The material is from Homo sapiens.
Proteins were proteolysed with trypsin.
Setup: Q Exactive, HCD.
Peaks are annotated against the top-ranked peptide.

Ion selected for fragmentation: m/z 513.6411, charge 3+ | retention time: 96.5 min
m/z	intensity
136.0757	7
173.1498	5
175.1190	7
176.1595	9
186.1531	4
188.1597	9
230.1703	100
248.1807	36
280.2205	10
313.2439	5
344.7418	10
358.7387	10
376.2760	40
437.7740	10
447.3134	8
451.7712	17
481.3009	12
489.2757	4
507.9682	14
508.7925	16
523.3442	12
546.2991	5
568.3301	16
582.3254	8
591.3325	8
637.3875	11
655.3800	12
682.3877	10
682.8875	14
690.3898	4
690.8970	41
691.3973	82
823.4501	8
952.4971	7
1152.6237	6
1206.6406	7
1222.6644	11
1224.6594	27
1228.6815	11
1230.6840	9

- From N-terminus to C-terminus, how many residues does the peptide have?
  Peptide length = 7 residues.

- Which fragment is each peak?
  m/z 230.17: tag ion
m/z 358.74: b2^2+
m/z 376.28: y1
m/z 451.77: b4^2+
m/z 507.97: p-NH3^3+
m/z 508.79: b5^2+
m/z 523.34: y2
m/z 582.33: b6^2+
m/z 637.39: y3
m/z 823.45: y5
m/z 952.50: y6

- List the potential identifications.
    (tmt)-K(tmt)EGENFK(tmt) - confident